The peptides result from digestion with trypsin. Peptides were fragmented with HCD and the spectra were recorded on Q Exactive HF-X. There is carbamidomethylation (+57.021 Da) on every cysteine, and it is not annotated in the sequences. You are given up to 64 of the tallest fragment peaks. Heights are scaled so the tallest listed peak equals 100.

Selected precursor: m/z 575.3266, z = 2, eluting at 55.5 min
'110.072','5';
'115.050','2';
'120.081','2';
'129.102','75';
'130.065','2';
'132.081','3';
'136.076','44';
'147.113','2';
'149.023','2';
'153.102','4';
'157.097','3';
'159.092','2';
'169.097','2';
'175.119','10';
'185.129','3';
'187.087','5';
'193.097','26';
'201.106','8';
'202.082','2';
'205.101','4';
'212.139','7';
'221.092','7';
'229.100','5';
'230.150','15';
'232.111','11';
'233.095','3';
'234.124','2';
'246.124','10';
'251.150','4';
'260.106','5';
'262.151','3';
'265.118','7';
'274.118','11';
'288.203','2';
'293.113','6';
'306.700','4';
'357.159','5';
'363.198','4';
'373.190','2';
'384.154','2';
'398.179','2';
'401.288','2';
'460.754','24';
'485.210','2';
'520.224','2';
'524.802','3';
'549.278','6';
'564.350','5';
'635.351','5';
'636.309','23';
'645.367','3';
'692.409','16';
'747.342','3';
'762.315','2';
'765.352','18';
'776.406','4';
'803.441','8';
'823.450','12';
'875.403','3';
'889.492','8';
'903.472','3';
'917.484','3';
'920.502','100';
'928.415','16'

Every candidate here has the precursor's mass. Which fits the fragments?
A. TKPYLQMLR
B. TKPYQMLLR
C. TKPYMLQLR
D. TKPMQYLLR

D

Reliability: very strong, 99%
Matched peaks: 136.076 (immonium Y), 175.119 (y(1)+), 201.106 (internal PM-CO), 212.139 (b(2)-H2O+), 229.100 (internal PM), 230.150 (b(2)+), 232.111 (internal MQ-CO), 260.106 (internal MQ), 288.203 (y(2)+), 357.159 (internal PMQ), 401.288 (y(3)+), 460.754 (y(7)++), 520.224 (internal PMQY), 524.802 (y(8)++), 564.350 (y(4)+), 692.409 (y(5)+), 823.450 (y(6)+), 903.472 (y(7)-NH3+), 920.502 (y(7)+)